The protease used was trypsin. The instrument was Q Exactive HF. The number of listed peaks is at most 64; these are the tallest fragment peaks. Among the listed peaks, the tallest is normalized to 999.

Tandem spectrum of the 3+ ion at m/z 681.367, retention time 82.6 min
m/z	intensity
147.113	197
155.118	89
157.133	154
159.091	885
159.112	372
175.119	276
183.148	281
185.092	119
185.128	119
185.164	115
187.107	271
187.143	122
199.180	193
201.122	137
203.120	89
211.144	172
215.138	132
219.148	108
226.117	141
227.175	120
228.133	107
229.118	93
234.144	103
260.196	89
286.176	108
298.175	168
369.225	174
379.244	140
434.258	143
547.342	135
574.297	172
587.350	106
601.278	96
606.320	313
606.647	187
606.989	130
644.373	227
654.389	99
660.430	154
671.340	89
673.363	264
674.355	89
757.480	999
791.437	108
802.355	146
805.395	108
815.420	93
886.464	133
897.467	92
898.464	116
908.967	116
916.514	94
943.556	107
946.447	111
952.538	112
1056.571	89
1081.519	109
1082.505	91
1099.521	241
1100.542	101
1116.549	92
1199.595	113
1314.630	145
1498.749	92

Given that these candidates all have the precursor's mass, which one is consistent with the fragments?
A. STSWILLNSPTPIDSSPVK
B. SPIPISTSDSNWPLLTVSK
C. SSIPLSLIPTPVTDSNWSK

B (SPIPISTSDSNWPLLTVSK). b and y ions matched in the spectrum: 1 for A, 11 for B and 2 for C.

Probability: 99%
Explained peaks: y(7)+ 757.480; immonium W 159.091; b(11)+ 1099.521; y(1)+ 147.113; b(3)+ 298.175; y(6)+ 660.430; y(4)+ 434.258; y(7)++ 379.244; y(5)+ 547.342; b(2)+ 185.092; b(11)-H2O+ 1081.519; y(8)+ 943.556; y(2)+ 234.144; internal-PISTSD 601.278; y(15)-H2O++ 815.420; b(11)-NH3+ 1082.505
Probable co-eluting peptide: SVVMQALDSC(cam)AELLEHLK (3+), giving b(2)+ 187.107; y(2)+ 260.196; b(3)+ 286.176; y(8)+ 952.538; y(11)+ 1314.630; y(13)+ 1498.749